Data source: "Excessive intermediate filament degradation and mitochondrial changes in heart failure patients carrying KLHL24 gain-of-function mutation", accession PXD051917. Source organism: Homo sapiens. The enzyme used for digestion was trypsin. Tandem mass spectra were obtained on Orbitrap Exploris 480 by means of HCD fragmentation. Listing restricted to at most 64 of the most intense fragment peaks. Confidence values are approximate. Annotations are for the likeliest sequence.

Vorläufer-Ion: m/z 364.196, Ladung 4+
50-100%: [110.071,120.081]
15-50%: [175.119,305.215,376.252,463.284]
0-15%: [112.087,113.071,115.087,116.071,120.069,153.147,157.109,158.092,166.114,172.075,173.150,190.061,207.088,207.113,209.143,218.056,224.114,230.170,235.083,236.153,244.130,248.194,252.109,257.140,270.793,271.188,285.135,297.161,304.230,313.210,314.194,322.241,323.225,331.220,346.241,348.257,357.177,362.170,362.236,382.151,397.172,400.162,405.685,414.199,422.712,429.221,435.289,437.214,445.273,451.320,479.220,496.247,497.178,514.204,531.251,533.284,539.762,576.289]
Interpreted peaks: y1+ +R at 175.119, y2+ +R at 331.220, y2++ at 166.114, y4++ +FD at 297.161, y5+++ +H at 244.130, y6++ +N at 422.712, y7++ +F at 496.247, y8++ +S at 539.762, b1+ +(tmtpro)-A at 376.252, b2+ +S at 463.284, y1-H2O+ at 157.109, y1-NH3+ at 158.092, y2-H2O+ at 313.210, y2-NH3+ at 314.194, y3-NH3+ at 429.221, y4-NH3+ at 576.289, y5-NH3++ at 357.177, y6-NH3++ at 414.199, y8-NH3++ at 531.251, b2-H2O+ at 445.273, a1+ at 348.257, a2+ at 435.289, int NH-CO at 224.114, int NH at 252.109, int HF-CO at 257.140, int HF at 285.135, int HFD at 400.162, int NHFD at 514.204, Imm-H at 110.071, Imm-R-NH3 at 112.087, Imm-F at 120.081, whole tag at 305.215
Suggested sequence: (tmtpro)-ASFNHFDRR 99%
Modifications: a TMTpro tag on the N-terminus | Calculated mass: 1452.7547 Da | Share of listed intensity explained: 78% | Bonds covered: 7 of 8 | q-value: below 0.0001 | Protein match: Alpha-actinin-2 (ACTN2, P35609) | Protein positions: 760-768 | Species: Homo sapiens | Stretches of unproven order: F6-D7